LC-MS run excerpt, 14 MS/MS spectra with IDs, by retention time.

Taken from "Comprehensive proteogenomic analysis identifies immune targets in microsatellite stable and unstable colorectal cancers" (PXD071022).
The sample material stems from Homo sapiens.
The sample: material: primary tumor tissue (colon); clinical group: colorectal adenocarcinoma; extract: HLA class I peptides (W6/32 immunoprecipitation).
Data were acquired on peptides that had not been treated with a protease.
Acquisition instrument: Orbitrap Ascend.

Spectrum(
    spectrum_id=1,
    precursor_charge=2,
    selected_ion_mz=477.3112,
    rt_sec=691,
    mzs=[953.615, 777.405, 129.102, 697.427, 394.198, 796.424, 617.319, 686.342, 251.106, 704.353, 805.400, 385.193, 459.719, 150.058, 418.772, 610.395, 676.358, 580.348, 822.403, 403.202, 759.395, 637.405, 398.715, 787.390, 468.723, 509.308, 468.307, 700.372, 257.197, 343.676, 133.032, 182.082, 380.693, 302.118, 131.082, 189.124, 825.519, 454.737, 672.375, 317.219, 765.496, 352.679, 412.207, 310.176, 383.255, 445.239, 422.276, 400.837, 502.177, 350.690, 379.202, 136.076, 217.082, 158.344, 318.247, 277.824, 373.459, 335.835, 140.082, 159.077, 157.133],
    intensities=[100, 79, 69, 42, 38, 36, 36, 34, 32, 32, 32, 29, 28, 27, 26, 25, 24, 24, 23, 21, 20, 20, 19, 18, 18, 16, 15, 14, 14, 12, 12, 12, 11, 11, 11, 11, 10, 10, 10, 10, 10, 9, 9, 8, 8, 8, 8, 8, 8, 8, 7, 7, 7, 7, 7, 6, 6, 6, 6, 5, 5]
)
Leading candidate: KKSPPVKAV
Estimated confidence: 99%
Precursor mass error: +0.9 ppm
Explained intensity: 25%
Source protein: Cyclic AMP-dependent transcription factor ATF-6 beta (ATF6B, Q99941)
Residues: 544-552
Peak identities: {"y2": 189.12, "b2": 257.20, "y3": 317.22, "b7^2": 383.26, "b8^2": 418.77, "precursor-H2O^2": 468.31, "y6": 610.40, "b6": 637.41, "y7": 697.43, "b7": 765.50, "y8": 825.52, "precursor": 953.62}

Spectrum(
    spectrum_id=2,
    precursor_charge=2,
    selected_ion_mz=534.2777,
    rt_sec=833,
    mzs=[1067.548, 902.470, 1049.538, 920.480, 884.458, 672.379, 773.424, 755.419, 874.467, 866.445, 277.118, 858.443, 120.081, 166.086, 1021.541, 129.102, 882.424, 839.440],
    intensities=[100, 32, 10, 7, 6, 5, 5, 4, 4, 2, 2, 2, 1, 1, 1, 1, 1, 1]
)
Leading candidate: GKRKSDTEF
Estimated confidence: 99%
Precursor mass error: +0.1 ppm
Explained intensity: 85%
Source protein: Ubiquitin carboxyl-terminal hydrolase 1 (USP1, O94782)
Residues: 269-277
Peak identities: {"imm F": 120.08, "y1": 166.09, "y2-H2O": 277.12, "b6": 672.38, "b7-H2O": 755.42, "b7": 773.42, "y7": 882.42, "b8-H2O": 884.46, "b8": 902.47, "precursor": 1067.55}

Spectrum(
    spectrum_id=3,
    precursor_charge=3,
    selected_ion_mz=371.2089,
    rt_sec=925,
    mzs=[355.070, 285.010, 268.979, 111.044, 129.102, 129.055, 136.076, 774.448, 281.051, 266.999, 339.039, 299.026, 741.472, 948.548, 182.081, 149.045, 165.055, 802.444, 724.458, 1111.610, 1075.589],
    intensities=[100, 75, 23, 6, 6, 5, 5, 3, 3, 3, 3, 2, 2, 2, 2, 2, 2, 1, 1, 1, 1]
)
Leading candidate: RKTSETVKY
Estimated confidence: 90%
Precursor mass error: +1.4 ppm
Explained intensity: 5%
Source protein: EEF1A lysine methyltransferase 1 (EEF1AKMT1, Q8WVE0)
Residues: 151-159
Peak identities: {"imm Y": 136.08, "y1": 182.08, "a7": 774.45, "b7": 802.44, "precursor": 1111.61}

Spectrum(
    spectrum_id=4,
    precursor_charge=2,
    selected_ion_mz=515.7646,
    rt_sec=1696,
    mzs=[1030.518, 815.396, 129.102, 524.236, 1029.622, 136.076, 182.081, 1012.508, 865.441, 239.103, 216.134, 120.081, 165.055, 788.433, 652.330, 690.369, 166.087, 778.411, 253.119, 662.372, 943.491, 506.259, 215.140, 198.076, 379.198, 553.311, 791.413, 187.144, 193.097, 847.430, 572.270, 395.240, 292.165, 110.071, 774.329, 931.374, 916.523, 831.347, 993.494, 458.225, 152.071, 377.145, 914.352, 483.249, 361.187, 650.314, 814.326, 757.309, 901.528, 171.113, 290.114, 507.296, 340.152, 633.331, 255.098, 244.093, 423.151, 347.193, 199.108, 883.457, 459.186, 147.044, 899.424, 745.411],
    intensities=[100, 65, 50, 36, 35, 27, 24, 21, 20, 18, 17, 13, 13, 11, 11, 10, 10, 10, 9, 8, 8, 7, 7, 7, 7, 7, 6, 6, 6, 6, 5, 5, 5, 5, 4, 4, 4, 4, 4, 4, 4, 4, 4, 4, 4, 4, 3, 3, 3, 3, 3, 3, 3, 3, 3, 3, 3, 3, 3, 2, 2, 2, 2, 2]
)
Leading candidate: SKYKPSSSF
Estimated confidence: 99%
Precursor mass error: +1.5 ppm
Explained intensity: 51%
Source protein: Cysteine-rich secretory protein LCCL domain-containing 2 (CRISPLD2, Q9H0B8)
Residues: 371-379
Peak identities: {"imm F": 120.08, "imm Y": 136.08, "y1": 166.09, "b2-NH3": 199.11, "b2": 216.13, "y2": 253.12, "y3": 340.15, "b3-H2O": 361.19, "b3": 379.20, "b4": 507.30, "y5": 524.24, "y6": 652.33, "b7": 778.41, "y7": 815.40, "b8-H2O": 847.43, "b8": 865.44, "y8": 943.49, "precursor": 1030.52}

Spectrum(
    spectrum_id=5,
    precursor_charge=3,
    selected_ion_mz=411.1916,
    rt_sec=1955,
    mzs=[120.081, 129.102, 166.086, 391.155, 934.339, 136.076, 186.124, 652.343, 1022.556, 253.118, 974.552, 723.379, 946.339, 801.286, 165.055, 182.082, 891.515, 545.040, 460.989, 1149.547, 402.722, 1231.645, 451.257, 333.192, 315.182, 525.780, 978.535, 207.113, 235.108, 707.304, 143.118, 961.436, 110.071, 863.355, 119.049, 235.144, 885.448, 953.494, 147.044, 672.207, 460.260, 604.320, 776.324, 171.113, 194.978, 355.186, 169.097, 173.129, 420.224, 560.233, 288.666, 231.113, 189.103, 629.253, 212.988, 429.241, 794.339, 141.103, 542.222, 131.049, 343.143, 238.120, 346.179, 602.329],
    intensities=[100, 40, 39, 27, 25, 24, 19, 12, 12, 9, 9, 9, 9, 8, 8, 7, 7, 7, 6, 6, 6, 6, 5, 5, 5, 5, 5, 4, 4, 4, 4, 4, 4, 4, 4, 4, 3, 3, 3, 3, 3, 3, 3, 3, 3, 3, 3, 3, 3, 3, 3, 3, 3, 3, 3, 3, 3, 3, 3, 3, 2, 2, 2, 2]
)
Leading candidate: GKFSGKDDGSSF
Estimated confidence: 90%
Precursor mass error: +1.0 ppm
Explained intensity: 36%
Source protein: Replication factor C subunit 1 (RFC1, P35251)
Residues: 633-644
Peak identities: {"imm F": 120.08, "y1": 166.09, "b2-NH3": 169.10, "b2": 186.12, "y2-H2O": 235.11, "y2": 253.12, "b3-H2O": 315.18, "b3": 333.19, "b4": 420.22, "y8-H2O": 794.34, "b10-H2O": 961.44}

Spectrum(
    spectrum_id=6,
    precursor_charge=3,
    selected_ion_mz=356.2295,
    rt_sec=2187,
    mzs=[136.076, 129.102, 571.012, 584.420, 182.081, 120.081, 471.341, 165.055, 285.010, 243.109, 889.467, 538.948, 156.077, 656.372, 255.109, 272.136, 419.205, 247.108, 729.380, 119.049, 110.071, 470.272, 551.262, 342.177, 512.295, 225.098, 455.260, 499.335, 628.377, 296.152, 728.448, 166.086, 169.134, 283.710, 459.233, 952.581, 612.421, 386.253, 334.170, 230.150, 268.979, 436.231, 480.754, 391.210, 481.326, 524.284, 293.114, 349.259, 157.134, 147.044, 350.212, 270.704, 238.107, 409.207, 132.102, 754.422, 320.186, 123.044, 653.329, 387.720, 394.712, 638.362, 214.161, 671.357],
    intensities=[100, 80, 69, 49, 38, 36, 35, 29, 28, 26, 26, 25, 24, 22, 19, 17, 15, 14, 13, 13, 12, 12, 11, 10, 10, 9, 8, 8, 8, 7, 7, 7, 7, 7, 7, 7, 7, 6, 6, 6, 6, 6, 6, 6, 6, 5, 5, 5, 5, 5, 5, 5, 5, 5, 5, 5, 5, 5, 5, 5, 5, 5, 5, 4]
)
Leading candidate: RKTLLIVSH
Estimated confidence: 90%
Precursor mass error: +0.8 ppm
Explained intensity: 16%
Source protein: ATP-binding cassette sub-family F member 1 (ABCF1, Q8NE71)
Residues: 498-506
Peak identities: {"imm H": 110.07, "y1": 156.08, "y2-H2O": 225.10, "y2": 243.11, "y3": 342.18, "b3": 386.25, "y4": 455.26, "a4": 471.34, "b4-H2O": 481.33, "b4": 499.34, "b5": 612.42}

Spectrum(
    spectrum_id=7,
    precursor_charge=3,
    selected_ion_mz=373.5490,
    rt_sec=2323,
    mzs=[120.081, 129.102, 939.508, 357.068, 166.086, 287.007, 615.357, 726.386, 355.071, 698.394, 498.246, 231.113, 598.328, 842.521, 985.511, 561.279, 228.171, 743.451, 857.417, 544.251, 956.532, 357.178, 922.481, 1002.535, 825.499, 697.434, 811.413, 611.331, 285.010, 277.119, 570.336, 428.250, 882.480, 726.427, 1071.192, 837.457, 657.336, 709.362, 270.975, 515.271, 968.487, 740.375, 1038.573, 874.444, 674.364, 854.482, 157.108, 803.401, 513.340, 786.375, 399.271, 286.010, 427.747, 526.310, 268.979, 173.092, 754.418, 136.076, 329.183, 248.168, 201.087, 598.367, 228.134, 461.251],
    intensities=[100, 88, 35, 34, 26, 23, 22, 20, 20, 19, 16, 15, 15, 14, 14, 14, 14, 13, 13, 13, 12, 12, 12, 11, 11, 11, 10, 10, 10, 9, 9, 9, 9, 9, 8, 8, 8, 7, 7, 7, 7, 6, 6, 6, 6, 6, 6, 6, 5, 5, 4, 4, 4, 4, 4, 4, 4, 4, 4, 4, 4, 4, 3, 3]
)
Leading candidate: VKAEIRQQF
Estimated confidence: 99%
Precursor mass error: +0.7 ppm
Explained intensity: 28%
Source protein: Serine/threonine-protein phosphatase 2A 65 kDa regulatory subunit A beta isoform (PPP2R1B, P30154)
Residues: 174-182
Peak identities: {"imm F": 120.08, "y1": 166.09, "b2": 228.17, "y2-NH3": 277.12, "KAE internal": 329.18, "b4": 428.25, "IRQQ internal": 526.31, "y4-NH3": 561.28, "y5-NH3": 674.36, "b6": 697.43, "y6-NH3": 803.40, "b7": 825.50, "y7-NH3": 874.44, "y8-NH3": 1002.54}

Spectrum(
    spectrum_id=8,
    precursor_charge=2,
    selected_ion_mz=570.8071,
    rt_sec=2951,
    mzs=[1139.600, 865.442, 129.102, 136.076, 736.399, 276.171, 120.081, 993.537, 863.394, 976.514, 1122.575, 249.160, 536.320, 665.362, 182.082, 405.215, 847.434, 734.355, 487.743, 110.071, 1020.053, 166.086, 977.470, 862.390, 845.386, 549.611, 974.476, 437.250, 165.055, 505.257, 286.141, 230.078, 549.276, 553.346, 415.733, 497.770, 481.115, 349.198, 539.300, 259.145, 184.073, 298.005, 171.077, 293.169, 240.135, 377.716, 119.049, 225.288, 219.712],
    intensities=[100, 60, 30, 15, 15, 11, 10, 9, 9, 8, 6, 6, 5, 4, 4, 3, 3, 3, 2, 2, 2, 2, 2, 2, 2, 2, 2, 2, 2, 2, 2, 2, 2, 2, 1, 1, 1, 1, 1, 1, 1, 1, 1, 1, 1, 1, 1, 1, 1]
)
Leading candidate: FKEAEVRVY
Estimated confidence: 99%
Precursor mass error: +1.9 ppm
Explained intensity: 43%
Source protein: Ribosomal protein S6 kinase alpha-4 (RPS6KA4, O75676)
Residues: 133-141
Peak identities: {"imm F": 120.08, "imm Y": 136.08, "y1": 182.08, "b2-NH3": 259.15, "b2": 276.17, "b3": 405.22, "y3": 437.25, "y4": 536.32, "y5": 665.36, "y6": 736.40, "y7-H2O": 847.43, "y7": 865.44, "y8-NH3": 976.51, "y8": 993.54}

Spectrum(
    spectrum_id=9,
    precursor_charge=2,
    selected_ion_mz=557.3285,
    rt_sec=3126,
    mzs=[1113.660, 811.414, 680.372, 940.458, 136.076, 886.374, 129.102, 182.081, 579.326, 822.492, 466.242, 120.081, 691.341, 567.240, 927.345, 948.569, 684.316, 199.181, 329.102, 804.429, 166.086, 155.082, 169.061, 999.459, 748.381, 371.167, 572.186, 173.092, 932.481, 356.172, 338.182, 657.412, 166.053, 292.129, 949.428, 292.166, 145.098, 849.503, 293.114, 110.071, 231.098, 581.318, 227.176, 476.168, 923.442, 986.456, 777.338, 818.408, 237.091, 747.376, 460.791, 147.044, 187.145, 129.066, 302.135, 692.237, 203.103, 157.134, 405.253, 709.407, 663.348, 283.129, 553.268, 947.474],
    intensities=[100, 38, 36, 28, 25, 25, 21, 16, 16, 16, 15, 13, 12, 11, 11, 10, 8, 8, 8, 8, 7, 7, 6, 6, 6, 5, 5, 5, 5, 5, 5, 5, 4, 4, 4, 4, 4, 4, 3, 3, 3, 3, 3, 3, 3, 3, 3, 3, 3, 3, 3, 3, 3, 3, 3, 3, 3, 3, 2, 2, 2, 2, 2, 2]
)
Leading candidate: YKLKKGMVF
Estimated confidence: 90%
Precursor mass error: +0.7 ppm
Explained intensity: 15%
Source protein: FACT complex subunit SPT16 (SUPT16H, Q9Y5B9)
Residues: 369-377
Peak identities: {"imm F": 120.08, "imm Y": 136.08, "y1": 166.09, "b2": 292.17, "b3": 405.25, "y5": 581.32, "y6": 709.41, "y7": 822.49, "b7": 849.50, "b8": 948.57}
Probable co-eluting peptide: ATEMTLQRY, 2+, precursor 556.77. Ions: b2 173.09, y1 182.08, b3 302.14, y2 338.18, y3 466.24, y4 579.33, y5 680.37, y6 811.41, y7 940.46

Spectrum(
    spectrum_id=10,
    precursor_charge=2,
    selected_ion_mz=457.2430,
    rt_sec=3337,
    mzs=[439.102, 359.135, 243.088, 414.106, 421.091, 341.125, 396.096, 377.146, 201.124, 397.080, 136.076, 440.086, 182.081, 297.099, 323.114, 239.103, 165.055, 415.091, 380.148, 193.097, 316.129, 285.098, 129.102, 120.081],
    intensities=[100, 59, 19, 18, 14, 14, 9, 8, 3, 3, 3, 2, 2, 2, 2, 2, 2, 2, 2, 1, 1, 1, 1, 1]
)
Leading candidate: GKAFISAGY
Estimated confidence: 90%
Precursor mass error: +1.0 ppm
Explained intensity: 3%
Source protein: Zinc finger protein 101 (ZNF101, Q8IZC7)
Residues: 259-267
Peak identities: {"imm F": 120.08, "imm Y": 136.08, "y1": 182.08, "y2": 239.10}

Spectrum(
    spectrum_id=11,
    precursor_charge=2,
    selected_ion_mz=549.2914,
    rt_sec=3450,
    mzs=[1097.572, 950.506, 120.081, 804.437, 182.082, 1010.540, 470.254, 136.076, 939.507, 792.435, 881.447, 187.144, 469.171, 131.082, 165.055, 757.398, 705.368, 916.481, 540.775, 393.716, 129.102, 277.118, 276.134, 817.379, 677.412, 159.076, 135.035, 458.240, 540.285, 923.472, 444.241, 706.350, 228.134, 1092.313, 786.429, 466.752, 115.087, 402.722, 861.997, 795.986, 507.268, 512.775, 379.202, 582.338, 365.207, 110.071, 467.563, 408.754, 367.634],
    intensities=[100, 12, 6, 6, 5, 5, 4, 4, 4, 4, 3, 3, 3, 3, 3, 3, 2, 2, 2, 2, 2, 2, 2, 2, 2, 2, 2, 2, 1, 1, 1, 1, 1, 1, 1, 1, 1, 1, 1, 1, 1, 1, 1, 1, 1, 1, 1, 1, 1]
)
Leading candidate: SAFDRKVQF
Estimated confidence: 99%
Precursor mass error: +1.6 ppm
Explained intensity: 70%
Source protein: Trafficking protein particle complex subunit 2 (TRAPPC2, P0DI81)
Residues: 124-132
Peak identities: {"imm F": 120.08, "a2": 131.08, "b2": 159.08, "y2-H2O": 276.13, "y2-NH3": 277.12, "b7-H2O^2": 393.72, "b7^2": 402.72, "b8-NH3^2": 458.24, "b8^2": 466.75, "y7^2": 470.25, "precursor-H2O^2": 540.29, "precursor-NH3^2": 540.78, "y5": 677.41, "b6": 705.37, "b7-H2O": 786.43, "y6": 792.44, "b7": 804.44, "y7": 939.51, "y8": 1010.54, "precursor": 1097.57}

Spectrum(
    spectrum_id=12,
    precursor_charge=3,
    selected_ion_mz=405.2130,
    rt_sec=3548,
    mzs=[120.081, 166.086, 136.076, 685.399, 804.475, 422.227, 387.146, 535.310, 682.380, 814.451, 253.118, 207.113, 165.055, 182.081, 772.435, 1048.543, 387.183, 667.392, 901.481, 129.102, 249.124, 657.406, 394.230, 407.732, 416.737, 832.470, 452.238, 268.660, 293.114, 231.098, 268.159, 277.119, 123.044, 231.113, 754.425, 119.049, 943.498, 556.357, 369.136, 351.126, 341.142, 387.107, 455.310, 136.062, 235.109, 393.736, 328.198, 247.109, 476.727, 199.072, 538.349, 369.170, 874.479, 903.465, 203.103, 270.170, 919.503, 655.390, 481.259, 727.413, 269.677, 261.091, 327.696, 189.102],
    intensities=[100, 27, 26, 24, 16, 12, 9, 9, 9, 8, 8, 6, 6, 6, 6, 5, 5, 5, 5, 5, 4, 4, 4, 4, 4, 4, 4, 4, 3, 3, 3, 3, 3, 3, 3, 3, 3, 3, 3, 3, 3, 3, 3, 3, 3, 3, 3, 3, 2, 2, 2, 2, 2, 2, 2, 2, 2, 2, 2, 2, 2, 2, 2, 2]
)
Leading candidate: RKVATEFESF
Estimated confidence: 99%
Precursor mass error: +2.7 ppm
Explained intensity: 58%
Source protein: Caspase-3 (CASP3, P42574)
Residues: 241-250
Peak identities: {"imm F": 120.08, "y1": 166.09, "TE-CO internal": 203.10, "TE internal": 231.10, "y2-H2O": 235.11, "EF-CO internal": 249.12, "y2": 253.12, "b5-H2O^2": 269.68, "b5-NH3^2": 270.17, "EF internal": 277.12, "b7-H2O^2": 407.73, "b7^2": 416.74, "b4": 455.31, "b8^2": 481.26, "b5-H2O": 538.35, "b5": 556.36, "a6": 657.41, "b6-H2O": 667.39, "b6": 685.40, "a7": 804.48, "b7-H2O": 814.45, "b7": 832.47, "b8-H2O": 943.50, "b9": 1048.54}

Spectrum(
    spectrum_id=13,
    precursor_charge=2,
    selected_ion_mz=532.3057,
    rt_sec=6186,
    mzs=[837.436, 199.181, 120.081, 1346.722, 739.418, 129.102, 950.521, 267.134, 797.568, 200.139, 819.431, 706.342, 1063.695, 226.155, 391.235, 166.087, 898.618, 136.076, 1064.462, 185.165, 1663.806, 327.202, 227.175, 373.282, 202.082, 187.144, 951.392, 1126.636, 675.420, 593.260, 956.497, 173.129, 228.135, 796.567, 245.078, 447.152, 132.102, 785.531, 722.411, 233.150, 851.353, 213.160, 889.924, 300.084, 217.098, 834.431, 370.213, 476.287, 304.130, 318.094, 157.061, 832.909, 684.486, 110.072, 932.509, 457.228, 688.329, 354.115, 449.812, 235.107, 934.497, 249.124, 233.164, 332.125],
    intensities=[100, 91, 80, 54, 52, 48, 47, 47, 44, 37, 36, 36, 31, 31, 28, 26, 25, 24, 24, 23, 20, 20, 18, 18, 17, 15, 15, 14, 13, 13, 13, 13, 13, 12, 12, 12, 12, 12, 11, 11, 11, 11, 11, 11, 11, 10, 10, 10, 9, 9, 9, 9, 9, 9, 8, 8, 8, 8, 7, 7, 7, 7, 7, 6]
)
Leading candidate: ILDDSFKLL
Estimated confidence: 99%
Precursor mass error: +0.7 ppm
Explained intensity: 33%
Source protein: Hephaestin (HEPH, Q9BQS7)
Residues: 1146-1154
Peak identities: {"imm F": 120.08, "y1": 132.10, "a2": 199.18, "b2": 227.18, "DDS-H2O internal": 300.08, "DDS internal": 318.09, "y3": 373.28, "b4": 457.23, "SFKL internal": 476.29, "y6": 722.41, "b7": 819.43, "y7": 837.44, "b8": 932.51, "y8": 950.52}

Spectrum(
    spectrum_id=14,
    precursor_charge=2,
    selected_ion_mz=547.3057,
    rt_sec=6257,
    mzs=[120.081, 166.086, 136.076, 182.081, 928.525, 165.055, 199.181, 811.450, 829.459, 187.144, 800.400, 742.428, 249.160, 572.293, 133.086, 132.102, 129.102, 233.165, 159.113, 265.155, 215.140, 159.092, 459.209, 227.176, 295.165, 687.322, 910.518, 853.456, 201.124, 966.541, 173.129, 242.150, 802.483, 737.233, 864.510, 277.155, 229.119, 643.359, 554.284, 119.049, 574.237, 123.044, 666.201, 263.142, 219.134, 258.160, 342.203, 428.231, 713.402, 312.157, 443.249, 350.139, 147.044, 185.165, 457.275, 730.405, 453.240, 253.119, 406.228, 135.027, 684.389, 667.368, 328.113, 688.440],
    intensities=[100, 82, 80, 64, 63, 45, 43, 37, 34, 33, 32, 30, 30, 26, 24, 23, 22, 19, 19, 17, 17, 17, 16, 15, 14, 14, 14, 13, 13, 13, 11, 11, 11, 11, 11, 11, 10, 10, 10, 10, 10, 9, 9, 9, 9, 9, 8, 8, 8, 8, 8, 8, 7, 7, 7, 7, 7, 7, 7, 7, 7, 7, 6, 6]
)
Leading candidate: SKLQWVSVF
Estimated confidence: 98%
Precursor mass error: +0.1 ppm
Explained intensity: 34%
Source protein: CMP-sialic acid transporter (SLC35A1, P78382)
Residues: 141-149
Peak identities: {"imm F": 120.08, "imm W": 159.09, "y1": 166.09, "y2": 265.16, "b7-H2O^2": 406.23, "LQW internal": 428.23, "b4": 457.28, "b5": 643.36, "b6": 742.43, "b7-H2O": 811.45, "b7": 829.46, "b8-H2O": 910.52, "b8": 928.53}